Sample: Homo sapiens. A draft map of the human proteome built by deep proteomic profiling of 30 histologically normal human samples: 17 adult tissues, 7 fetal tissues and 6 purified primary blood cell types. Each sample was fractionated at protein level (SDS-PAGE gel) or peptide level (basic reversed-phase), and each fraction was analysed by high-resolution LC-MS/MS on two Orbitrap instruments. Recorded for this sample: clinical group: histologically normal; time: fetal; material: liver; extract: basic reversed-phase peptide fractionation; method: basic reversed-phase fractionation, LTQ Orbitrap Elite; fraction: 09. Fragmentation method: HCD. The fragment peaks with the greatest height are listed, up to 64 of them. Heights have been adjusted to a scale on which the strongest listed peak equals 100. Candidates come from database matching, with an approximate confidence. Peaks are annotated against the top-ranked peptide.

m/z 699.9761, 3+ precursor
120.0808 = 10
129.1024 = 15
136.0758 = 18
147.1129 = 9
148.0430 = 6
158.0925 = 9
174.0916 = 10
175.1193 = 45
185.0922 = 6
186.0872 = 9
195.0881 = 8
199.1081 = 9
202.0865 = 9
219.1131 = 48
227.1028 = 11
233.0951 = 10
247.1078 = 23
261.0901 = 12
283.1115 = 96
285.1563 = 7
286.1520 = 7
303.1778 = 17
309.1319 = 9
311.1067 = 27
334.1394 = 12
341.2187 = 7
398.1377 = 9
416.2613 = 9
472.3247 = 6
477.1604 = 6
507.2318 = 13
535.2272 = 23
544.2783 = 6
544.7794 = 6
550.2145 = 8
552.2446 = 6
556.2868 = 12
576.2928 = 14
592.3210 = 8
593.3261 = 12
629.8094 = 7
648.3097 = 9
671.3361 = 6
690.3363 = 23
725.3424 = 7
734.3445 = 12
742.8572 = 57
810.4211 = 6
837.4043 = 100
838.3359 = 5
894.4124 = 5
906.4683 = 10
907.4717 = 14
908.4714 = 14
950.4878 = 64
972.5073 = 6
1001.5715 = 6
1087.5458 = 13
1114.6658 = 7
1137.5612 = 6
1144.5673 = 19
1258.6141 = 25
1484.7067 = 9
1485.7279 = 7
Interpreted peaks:
175.1193,y1
303.1778,y2
416.2613,y3
576.2928,y4
690.3363,y5
837.4043,y6
950.4878,y7
1087.5458,y8
544.2783,y8++
1144.5673,y9
1258.6141,y10
629.8094,y10++
1484.7067,y12
742.8572,y12++
894.4124,y15++
311.1067,b2
398.1377,b3
158.0925,y1-NH3
286.1520,y2-NH3
734.3445,y12-NH3++
247.1078,b2-CH4SO
334.1394,b3-CH4SO
550.2145,b5-CH4SO
283.1115,a2
195.0881,int. GH
199.1081,int. PE-CO
227.1028,int. PE
309.1319,int. NGH
535.2272,int. PENGH
648.3097,int. PENGHI
120.0808,immonium F
136.0758,immonium Y
544.7794,y8++ M+1
Sequences that fit: {"M[+15.9949]YSTDPENGHIFNC[+57.0215]IQR": 0.99}
Modified residues: oxidation on M1 and carbamidomethylation on C14
Elemental formula: C88H132N26O30S2
Calculated mass: 2096.9044 Da
Precursor error: +1.0 ppm
Share of listed intensity explained: 70%
Species: Homo sapiens
Order taken from the database: M1-Y2, T4-D5, P6-E7